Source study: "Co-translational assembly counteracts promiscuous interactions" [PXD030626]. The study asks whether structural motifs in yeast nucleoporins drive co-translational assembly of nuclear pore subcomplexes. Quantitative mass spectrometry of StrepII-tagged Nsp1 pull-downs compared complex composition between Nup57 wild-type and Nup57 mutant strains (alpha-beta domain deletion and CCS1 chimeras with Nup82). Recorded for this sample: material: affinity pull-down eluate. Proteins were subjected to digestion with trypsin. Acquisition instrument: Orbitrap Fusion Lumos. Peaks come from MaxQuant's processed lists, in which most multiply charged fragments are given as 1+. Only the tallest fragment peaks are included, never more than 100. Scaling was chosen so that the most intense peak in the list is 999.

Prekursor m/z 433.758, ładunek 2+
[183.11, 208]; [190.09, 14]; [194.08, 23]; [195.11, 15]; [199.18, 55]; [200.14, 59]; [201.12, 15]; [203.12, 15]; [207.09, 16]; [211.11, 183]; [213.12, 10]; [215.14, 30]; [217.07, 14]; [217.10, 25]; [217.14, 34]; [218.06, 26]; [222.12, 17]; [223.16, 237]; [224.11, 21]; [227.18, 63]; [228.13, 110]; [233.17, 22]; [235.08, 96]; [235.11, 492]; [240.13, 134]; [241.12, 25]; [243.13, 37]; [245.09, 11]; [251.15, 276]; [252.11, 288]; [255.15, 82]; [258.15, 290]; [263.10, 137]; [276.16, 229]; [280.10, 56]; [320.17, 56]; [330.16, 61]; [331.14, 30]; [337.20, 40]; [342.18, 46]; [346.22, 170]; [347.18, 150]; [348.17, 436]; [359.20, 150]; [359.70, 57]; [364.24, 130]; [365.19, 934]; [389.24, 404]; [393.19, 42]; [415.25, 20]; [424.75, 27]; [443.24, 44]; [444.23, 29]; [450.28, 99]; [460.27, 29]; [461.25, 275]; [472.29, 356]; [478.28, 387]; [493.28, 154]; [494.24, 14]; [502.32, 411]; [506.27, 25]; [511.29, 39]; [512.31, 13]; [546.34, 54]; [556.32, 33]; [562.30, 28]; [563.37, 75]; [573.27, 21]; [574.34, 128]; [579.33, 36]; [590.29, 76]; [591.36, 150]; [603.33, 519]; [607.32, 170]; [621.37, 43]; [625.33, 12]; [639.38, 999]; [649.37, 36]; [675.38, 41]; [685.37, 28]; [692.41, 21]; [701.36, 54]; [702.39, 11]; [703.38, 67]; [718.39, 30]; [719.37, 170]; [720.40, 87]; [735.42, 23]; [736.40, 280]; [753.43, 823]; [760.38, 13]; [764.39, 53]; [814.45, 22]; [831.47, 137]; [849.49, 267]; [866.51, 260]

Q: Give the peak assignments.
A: internal IL-CO at 199.18; a2+ at 200.14; b2-NH3+ at 211.11; internal LE-CO at 215.14; internal HI-CO at 223.16; internal NH-CO at 224.11; internal IL at 227.18; b2+ at 228.13; internal LE at 243.13; internal HI at 251.15; internal NH at 252.11; y2-H2O+ at 258.15; y2+ at 276.16; a3+ at 337.20; b3-H2O+ at 347.18; b3-NH3+ at 348.17; internal HIL at 364.24; b3+ at 365.19; y3+ at 389.24; parent-H2O++ at 424.75; a4+ at 450.28; b4-H2O+ at 460.27; b4-NH3+ at 461.25; b4+ at 478.28; internal HILE at 493.28; y4+ at 502.32; a5+ at 563.37; b5-NH3+ at 574.34; b5+ at 591.36; y5-H2O+ at 621.37; y5+ at 639.38; a6+ at 692.41; b6-H2O+ at 702.39; b6-NH3+ at 703.38; b6+ at 720.40; y6-H2O+ at 735.42; y6-NH3+ at 736.40; y6+ at 753.43; parent+ at 866.51

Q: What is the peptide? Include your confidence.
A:
  LNHILEK, 0.99

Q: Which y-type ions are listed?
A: y2, y3, y4, y5 and y6.

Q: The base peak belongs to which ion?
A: The peak at m/z 639.38 is the ion y5+, which here means the last 5 residues (HILEK), charge 1+.

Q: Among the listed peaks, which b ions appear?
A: b2, b3, b4, b5 and b6.